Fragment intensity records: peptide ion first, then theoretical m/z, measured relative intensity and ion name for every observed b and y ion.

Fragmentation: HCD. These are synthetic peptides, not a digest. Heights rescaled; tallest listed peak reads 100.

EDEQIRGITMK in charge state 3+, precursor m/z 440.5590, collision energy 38
147.113=100.0 [y1]
245.077=7.0 [b2]
278.153=27.0 [y2]
353.207=20.0 [y6^2+]
379.201=19.0 [y3]
409.749=16.0 [y7^2+]
473.779=8.0 [y8^2+]
538.300=9.0 [y9^2+]
818.492=3.0 [y7]

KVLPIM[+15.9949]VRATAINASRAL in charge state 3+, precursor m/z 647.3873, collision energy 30
228.171=6.0 [b2]
341.255=12.0 [b3]
517.309=1.0 [y5]
572.333=3.0 [y11^2+]
621.867=1.0 [y12^2+]
631.352=4.0 [y6]
695.385=3.0 [y13^2+]
744.436=2.0 [y7]
751.927=3.0 [y14^2+]
791.461=2.0 [b15^2+]
800.454=100.0 [y15^2+]
856.996=65.0 [y16^2+]
906.530=27.0 [y17^2+]

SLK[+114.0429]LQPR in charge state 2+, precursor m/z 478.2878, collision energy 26
175.119=14.0 [y1]
201.123=15.0 [b2]
272.172=74.0 [y2]
378.230=62.0 [y5^2+]
400.230=40.0 [y3]
434.772=11.0 [y6^2+]
443.261=51.0 [b3]
513.314=100.0 [y4]
556.345=13.0 [b4]
684.404=16.0 [b5]
755.452=75.0 [y5]

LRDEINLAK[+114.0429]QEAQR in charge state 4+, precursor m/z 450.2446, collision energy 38
175.119=25.0 [y1]
257.635=3.0 [b4^2+]
270.192=6.0 [b2]
303.178=15.0 [y2]
314.177=7.0 [b5^2+]
371.198=6.0 [b6^2+]
374.215=32.0 [y3]
385.219=22.0 [b3]
437.230=8.0 [y6^2+]
472.749=8.0 [y7^2+]
503.257=40.0 [y4]
514.262=100.0 [b4]
627.346=20.0 [b5]
631.316=59.0 [y5]
741.389=33.0 [b6]
873.454=11.0 [y6]
925.510=11.0 [b8]
944.491=20.0 [y7]

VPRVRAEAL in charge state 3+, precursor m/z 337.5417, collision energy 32
132.102=15.0 [y1]
203.139=2.0 [y2]
304.703=15.0 [b5^2+]
340.222=7.0 [b6^2+]
353.230=2.0 [b3]
404.743=100.0 [b7^2+]
407.748=1.0 [y7^2+]
440.262=4.0 [b8^2+]
456.275=27.0 [y8^2+]
658.388=3.0 [y6]
808.479=3.0 [b7]

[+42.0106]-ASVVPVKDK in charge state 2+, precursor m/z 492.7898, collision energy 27
147.113=3.0 [y1]
201.087=7.0 [b2]
262.140=3.0 [y2]
293.682=3.0 [y5^2+]
300.155=59.0 [b3]
343.216=6.0 [y6^2+]
390.235=4.0 [y3]
392.750=4.0 [y7^2+]
399.224=17.0 [b4]
436.266=27.0 [y8^2+]
489.303=2.0 [y4]
586.356=100.0 [y5]
685.424=40.0 [y6]
784.493=6.0 [y7]
838.467=3.0 [b8]
871.525=5.0 [y8]

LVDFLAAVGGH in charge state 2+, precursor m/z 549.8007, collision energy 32
156.077=64.0 [y1]
213.098=30.0 [y2]
213.160=63.0 [b2]
270.120=92.0 [y3]
328.187=65.0 [b3]
369.188=59.0 [y4]
440.225=59.0 [y5]
475.255=14.0 [b4]
493.259=5.0 [y10^2+]
511.262=94.0 [y6]
588.339=4.0 [b5]
624.346=48.0 [y7]
659.376=2.0 [b6]
771.415=25.0 [y8]
886.442=100.0 [y9]
985.510=8.0 [y10]

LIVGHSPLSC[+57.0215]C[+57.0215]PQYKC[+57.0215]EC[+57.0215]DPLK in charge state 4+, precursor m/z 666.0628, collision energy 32
147.113=28.0 [y1]
227.175=41.0 [b2]
260.197=7.0 [y2]
357.250=100.0 [y3]
452.766=2.0 [b9^2+]
472.277=4.0 [y4]
520.324=5.0 [b5]
606.773=6.0 [y9^2+]
607.356=12.0 [b6]
632.307=9.0 [y5]
670.802=3.0 [y10^2+]
677.315=3.0 [b17^3+]
685.632=5.0 [y16^3+]
704.409=7.0 [b7]
719.329=53.0 [y11^2+]
760.329=17.0 [y18^3+]
761.350=8.0 [y6]
779.336=8.0 [y19^3+]
799.344=16.0 [y12^2+]
812.359=37.0 [y20^3+]
817.493=9.0 [b8]
850.053=7.0 [y21^3+]
879.359=13.0 [y13^2+]
904.525=5.0 [b9]
921.380=27.0 [y7]
922.875=41.0 [y14^2+]
979.417=10.0 [y15^2+]
1027.944=87.0 [y16^2+]
1049.475=22.0 [y8]
1064.556=3.0 [b10]
1071.460=41.0 [y17^2+]
1168.500=3.0 [y19^2+]
1212.539=20.0 [y9]
1340.597=3.0 [y10]
1437.650=23.0 [y11]
1597.681=2.0 [y12]
1757.711=3.0 [y13]

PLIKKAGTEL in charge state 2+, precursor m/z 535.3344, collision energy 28
132.102=8.3 [y1]
211.144=66.7 [b2]
324.228=16.7 [b3]
430.266=8.3 [y8^2+]
469.787=41.7 [b9^2+]
486.808=33.3 [y9^2+]
618.346=25.0 [y6]
746.441=58.3 [y7]
809.524=8.3 [b8]
859.525=100.0 [y8]
972.609=25.0 [y9]

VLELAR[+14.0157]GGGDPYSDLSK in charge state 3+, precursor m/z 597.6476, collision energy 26
213.160=16.0 [b2]
234.145=1.0 [y2]
342.202=4.0 [b3]
347.229=1.0 [y3]
405.206=8.0 [y7^2+]
491.769=2.0 [b10^2+]
549.288=2.0 [y5]
633.310=2.0 [y12^2+]
668.828=9.0 [y13^2+]
712.351=2.0 [y6]
725.370=21.0 [y14^2+]
789.892=100.0 [y15^2+]
809.404=9.0 [y7]
846.434=22.0 [y16^2+]
982.532=4.0 [b10]

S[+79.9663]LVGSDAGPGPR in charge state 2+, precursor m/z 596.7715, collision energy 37
175.119=24.0 [y1]
272.172=7.0 [y2]
281.090=6.0 [b2]
380.158=12.0 [b3]
426.246=10.0 [y4]
483.267=17.0 [y5]
554.305=39.0 [y6]
669.331=14.0 [y7]
756.363=12.0 [y8]
813.385=100.0 [y9]
912.453=19.0 [y10]

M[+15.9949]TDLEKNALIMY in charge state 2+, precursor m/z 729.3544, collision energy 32
182.081=72.0 [y1]
249.090=33.0 [b2]
313.122=85.0 [y2]
364.117=24.0 [b3]
426.206=4.0 [y3]
460.213=36.0 [b8^2+]
477.201=19.0 [b4]
516.755=11.0 [b9^2+]
606.244=38.0 [b5]
610.327=4.0 [y5]
734.339=14.0 [b6]
848.382=15.0 [b7]
919.419=78.0 [b8]
981.507=5.0 [y8]
1032.503=100.0 [b9]
1145.587=25.0 [b10]